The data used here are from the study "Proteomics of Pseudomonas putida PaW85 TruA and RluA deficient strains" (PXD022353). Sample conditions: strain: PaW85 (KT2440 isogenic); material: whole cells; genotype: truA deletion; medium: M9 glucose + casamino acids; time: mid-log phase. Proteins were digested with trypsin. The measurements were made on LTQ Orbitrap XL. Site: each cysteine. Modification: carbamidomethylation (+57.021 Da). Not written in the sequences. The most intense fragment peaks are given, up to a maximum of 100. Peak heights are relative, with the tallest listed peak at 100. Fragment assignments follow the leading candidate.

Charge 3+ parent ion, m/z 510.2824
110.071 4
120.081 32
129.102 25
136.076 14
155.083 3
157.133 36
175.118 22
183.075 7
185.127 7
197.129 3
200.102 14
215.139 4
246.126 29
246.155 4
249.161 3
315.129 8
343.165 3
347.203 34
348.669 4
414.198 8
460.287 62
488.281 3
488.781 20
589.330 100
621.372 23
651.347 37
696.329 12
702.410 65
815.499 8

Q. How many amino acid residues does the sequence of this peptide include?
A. 14 residues.

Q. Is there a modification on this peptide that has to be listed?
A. No modifications to list.

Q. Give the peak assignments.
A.
175.118	y1
183.075	b2-NH3
197.129	internal-TL-H2O
200.102	b2
215.139	internal-TL
246.155	y2
315.129	b3
347.203	y3
414.198	b4
460.287	y4
589.330	y5
696.329	b7-H2O
702.410	y6
815.499	y7

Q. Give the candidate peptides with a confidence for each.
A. AQDVQATLLELTAR (very strong)

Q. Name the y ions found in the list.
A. y1, y2, y3, y4, y5, y6 and y7.

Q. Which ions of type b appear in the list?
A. b2, b3 and b4.

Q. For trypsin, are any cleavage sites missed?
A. No.

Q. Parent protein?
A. Anhydro-N-acetylmuramic acid kinase (anmK, Q88QQ4), residues 258 to 271.